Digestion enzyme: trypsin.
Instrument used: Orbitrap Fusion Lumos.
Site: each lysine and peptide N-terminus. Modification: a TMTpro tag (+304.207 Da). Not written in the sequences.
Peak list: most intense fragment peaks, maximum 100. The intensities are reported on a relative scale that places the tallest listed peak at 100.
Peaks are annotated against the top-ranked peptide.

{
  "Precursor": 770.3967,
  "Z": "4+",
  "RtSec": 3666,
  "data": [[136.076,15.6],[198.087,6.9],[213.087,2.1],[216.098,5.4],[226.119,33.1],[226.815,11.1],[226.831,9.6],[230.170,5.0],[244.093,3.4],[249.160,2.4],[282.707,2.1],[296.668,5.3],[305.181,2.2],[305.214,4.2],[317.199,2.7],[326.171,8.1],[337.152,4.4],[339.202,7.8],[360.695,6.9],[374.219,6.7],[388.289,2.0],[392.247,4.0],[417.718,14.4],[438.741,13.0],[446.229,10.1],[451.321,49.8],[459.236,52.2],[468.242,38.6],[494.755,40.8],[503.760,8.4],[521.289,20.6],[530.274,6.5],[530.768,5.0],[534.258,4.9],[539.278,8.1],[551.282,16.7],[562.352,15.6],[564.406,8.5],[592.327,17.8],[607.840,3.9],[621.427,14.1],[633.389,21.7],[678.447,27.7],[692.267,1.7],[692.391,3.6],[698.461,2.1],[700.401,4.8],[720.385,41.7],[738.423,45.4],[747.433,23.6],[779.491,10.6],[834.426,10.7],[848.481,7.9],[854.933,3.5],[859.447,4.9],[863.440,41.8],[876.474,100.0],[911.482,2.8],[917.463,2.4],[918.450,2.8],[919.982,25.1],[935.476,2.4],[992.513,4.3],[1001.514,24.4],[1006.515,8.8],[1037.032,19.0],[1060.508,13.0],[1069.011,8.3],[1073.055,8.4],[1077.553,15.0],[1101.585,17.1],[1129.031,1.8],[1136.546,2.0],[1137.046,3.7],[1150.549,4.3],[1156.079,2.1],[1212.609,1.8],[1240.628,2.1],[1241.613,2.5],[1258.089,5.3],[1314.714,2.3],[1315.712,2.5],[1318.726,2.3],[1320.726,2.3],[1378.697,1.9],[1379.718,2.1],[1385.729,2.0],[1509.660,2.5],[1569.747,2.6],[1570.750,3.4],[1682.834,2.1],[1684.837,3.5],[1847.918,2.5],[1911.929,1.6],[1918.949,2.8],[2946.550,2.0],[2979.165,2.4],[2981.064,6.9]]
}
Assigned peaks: y1 at 451.321 | y2 at 564.406 | y2++ at 282.707 | y3 at 621.427 | y4 at 678.447 | y5 at 779.491 | y10++ at 700.401 | y14++ at 863.440 | y15++ at 919.982 | y16++ at 1001.514 | y17++ at 1037.032 | b2 at 521.289 | b3 at 592.327 | b4 at 720.385 | b5 at 834.426 | b6 at 935.476 | b7 at 1006.515 | b8 at 1077.553 | b9 at 1240.628 | b15++ at 918.450 | b18++ at 1069.011 | b19++ at 1150.549 | b22++ at 1258.089 | y14-NH3++ at 854.933 | y16-H2O++ at 992.513 | b6-H2O at 917.463 | a4 at 692.391 | internal TGG-H2O at 198.087 | internal TGG at 216.098 | imm. Y at 136.076 | intact tag at 305.214
Match: TDAQNTAAYIGN(-nh3)GDRAETYTGGLK
Confidence in the match: fair, 70%
Neutral mass: 3077.558 Da